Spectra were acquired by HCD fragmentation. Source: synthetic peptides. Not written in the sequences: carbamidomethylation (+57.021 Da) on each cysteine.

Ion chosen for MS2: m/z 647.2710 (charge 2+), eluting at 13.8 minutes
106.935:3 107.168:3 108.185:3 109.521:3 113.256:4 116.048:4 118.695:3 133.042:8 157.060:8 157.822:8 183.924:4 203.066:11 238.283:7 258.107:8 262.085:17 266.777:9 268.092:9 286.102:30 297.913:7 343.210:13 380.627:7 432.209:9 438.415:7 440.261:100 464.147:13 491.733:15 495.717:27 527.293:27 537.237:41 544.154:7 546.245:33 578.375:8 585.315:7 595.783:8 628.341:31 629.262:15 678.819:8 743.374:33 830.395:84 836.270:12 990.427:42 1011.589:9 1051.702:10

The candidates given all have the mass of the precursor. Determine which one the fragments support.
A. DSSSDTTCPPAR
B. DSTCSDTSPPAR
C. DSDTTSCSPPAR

B
Tally of matched b and y ions: 4 for A, 11 for B and 5 for C.

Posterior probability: 0.99
Assigned peaks:
ion	m/z
y3	343.210
y4	440.261
y5	527.293
y6	628.341
y7	743.374
y8	830.395
y9	990.427
y9 2+	495.717
y10 2+	546.245
b2	203.066
b4	464.147
y10-H2O 2+	537.237
b3-H2O	286.102
b8-H2O	836.270
TC internal	262.085
imm. C(cam)	133.042